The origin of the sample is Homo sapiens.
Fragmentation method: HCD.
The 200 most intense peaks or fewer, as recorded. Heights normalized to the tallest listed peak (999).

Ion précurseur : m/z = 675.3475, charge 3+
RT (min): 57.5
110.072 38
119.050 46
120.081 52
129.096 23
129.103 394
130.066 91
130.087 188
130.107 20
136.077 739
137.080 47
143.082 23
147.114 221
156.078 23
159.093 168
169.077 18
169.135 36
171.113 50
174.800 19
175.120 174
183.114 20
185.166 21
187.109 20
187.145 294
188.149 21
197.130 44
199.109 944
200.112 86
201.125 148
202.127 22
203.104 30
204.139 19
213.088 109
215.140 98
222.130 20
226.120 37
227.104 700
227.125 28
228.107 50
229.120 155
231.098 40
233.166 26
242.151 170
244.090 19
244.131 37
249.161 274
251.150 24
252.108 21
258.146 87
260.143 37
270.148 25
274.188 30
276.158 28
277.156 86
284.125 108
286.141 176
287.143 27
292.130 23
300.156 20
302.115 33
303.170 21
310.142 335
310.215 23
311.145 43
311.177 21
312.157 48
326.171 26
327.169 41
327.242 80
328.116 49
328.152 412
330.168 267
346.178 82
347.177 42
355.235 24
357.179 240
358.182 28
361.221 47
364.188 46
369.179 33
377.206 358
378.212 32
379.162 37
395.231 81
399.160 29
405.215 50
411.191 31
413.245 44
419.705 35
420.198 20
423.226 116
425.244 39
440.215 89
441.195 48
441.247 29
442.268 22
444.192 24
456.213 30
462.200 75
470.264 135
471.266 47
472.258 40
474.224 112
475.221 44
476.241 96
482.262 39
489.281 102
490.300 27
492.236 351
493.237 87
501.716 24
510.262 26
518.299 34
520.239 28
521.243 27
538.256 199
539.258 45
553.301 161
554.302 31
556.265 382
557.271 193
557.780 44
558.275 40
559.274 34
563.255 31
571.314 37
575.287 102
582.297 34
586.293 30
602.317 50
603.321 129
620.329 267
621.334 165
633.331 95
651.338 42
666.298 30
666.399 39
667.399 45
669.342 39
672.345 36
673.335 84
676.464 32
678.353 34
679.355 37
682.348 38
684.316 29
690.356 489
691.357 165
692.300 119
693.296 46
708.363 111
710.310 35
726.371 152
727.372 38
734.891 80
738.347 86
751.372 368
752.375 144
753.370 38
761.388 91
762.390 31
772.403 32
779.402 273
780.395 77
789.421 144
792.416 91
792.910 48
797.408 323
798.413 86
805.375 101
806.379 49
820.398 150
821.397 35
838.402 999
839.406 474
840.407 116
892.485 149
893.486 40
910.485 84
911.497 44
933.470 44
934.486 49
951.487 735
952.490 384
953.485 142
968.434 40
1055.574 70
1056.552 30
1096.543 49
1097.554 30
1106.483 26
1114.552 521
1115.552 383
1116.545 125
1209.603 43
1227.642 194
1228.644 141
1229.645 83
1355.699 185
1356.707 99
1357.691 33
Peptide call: PETIDLGALYLSMKDTEK
Match confidence: confident, 99%
Mods: none | Theoretical neutral mass: 2023.0184 Da | Matched intensity: 74% | Bonds covered: 16 of 17 | From protein: Pleckstrin (PLEK, P08567)
Interpreted peaks:
m/z 129.103: y1-H2O
m/z 130.087: y1-NH3
m/z 130.107: y1-H2O isotope
m/z 136.077: imm Y
m/z 137.080: imm Y isotope
m/z 147.114: y1
m/z 171.113: int LG
m/z 183.114: int LS-H2O
m/z 187.145: int TI-CO
m/z 188.149: int TI-CO isotope
m/z 197.130: int TI-H2O
m/z 199.109: a2
m/z 200.112: a2 isotope
m/z 201.125: int LS
m/z 202.127: int LS isotope
m/z 203.104: int ET-CO
m/z 213.088: int ET-H2O
m/z 215.140: int TI
m/z 227.104: b2
m/z 228.107: b2 isotope
m/z 229.120: int ID
m/z 231.098: int ET
m/z 242.151: int LGA
m/z 244.131: int KD
m/z 249.161: int LY-CO
m/z 258.146: y2-H2O
m/z 260.143: int MK
m/z 276.158: y2
m/z 277.156: int LY
m/z 286.141: int DLG
m/z 287.143: int DLG isotope
m/z 300.156: a3
m/z 310.142: b3-H2O
m/z 311.145: b3-H2O isotope
m/z 312.157: int TID-H2O
m/z 328.152: b3
m/z 330.168: int TID
m/z 346.178: int YLS-H2O
m/z 347.177: int SMK
m/z 355.235: int LGAL
m/z 357.179: int DLGA
m/z 358.182: int DLGA isotope
m/z 364.188: int YLS
m/z 377.206: y3
m/z 378.212: y3 isotope
m/z 405.215: int GALY
m/z 411.191: y7-NH3 2+
m/z 419.705: y7 2+
m/z 423.226: b4-H2O
m/z 474.224: y4-H2O
m/z 476.241: y8 2+
m/z 492.236: y4
m/z 493.237: y4 isotope
m/z 538.256: b5-H2O
m/z 539.258: b5-H2O isotope
m/z 556.265: b5
m/z 557.271: b5 isotope
m/z 557.780: y9 2+
m/z 558.275: b5 2nd isotope
m/z 602.317: y5-H2O
m/z 620.329: y5
m/z 621.334: y5 isotope
m/z 651.338: b6-H2O
m/z 669.342: b6
m/z 678.353: y12 2+
m/z 708.363: b7-H2O
m/z 726.371: b7
m/z 727.372: b7 isotope
m/z 734.891: y13 2+
m/z 751.372: y6
m/z 752.375: y6 isotope
m/z 779.402: b8-H2O
m/z 792.416: y14 2+
m/z 797.408: b8
m/z 798.413: b8 isotope
m/z 820.398: y7-H2O
m/z 821.397: y7-H2O isotope
m/z 838.402: y7
m/z 839.406: y7 isotope
m/z 840.407: y7 2nd isotope
m/z 892.485: b9-H2O
m/z 893.486: b9-H2O isotope
m/z 910.485: b9
m/z 933.470: y8-H2O
m/z 951.487: y8
m/z 952.490: y8 isotope
m/z 953.485: y8 2nd isotope
m/z 1096.543: y9-H2O
m/z 1097.554: y9-H2O isotope
m/z 1114.552: y9
m/z 1115.552: y9 isotope
m/z 1227.642: y10
m/z 1228.644: y10 isotope
m/z 1229.645: y10 2nd isotope
m/z 1355.699: y12
m/z 1356.707: y12 isotope